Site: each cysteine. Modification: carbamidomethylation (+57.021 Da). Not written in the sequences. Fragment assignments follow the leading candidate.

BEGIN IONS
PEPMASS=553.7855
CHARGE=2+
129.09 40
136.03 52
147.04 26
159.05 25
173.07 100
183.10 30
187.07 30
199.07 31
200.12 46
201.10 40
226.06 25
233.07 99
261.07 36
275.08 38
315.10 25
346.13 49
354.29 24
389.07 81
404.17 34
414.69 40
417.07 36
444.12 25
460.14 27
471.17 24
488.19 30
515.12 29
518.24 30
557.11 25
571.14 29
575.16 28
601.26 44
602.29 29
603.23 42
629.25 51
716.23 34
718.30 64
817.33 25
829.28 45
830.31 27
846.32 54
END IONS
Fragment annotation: 233.07 [a2] | 389.07 [b3] | 718.30 [y7] | 846.32 [y8] | 346.13 [y4] | 603.23 [y6] | 275.08 [y3] | 417.07 [y5] | 261.07 [b2] | 147.04 [y1] | 159.05 [imm. W] | 471.17 [y9-H2O++]
Suggested sequence: FLQDWAAAGK [0.99]
Modified residues: none
Calculated monoisotopic mass: 1105.5556 Da
Precursor error: +0.7 ppm
Explained intensity: 37%
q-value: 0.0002
Source protein: Uncharacterized AAA domain-containing protein ycf46 (Tery_4713, Q10VP8)
Protein positions: 476-485
Order not fixed by the main ion series: F1-L2, A8-G9

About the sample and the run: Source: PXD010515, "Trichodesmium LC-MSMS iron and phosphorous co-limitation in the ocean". The sample derives from Trichodesmium erythraeum IMS101. The sample: strain: IMS101. The enzyme used for digestion was trypsin. Source instrument: Orbitrap Fusion. Fragments were measured at unit resolution, so match them within 0.5 m/z.